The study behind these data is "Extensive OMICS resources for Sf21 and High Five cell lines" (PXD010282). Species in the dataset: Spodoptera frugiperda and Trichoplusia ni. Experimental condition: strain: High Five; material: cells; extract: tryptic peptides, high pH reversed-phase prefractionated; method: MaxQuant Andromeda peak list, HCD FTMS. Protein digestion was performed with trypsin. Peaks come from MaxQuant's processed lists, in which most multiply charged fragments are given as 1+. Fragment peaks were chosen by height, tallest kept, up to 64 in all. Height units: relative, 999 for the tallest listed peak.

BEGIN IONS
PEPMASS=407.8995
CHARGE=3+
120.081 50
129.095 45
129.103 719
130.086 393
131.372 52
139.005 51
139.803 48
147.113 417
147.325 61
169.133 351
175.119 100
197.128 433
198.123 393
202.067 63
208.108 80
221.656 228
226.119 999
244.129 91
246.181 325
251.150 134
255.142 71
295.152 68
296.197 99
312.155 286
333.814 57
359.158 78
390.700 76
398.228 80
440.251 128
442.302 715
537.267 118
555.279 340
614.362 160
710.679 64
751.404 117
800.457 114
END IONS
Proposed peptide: PQPVDKDPVVK
P(correct): 0.99
Other contenders: nothing close
Formula: C55H92N14O17 | Theoretical neutral mass: 1220.6765 Da | Mass error: +0.1 ppm | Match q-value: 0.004 | Stretches of unproven order: P1-Q2, P3-V4, K6-D7, P8-V9
Peak labels: 129.10: y1-H2O; 130.09: y1-NH3; 147.11: y1; 169.13: int. PV-CO; 197.13: int. PV; 198.12: a2; 208.11: b2-H2O; 221.66: y4++; 226.12: b2; 244.13: int. DK; 246.18: y2; 296.20: int. PVV; 312.16: int. PVD; 359.16: int. DKD; 390.70: b7++; 440.25: int. PVDK; 442.30: y4; 537.27: b5; 555.28: int. PVDKD; 800.46: y7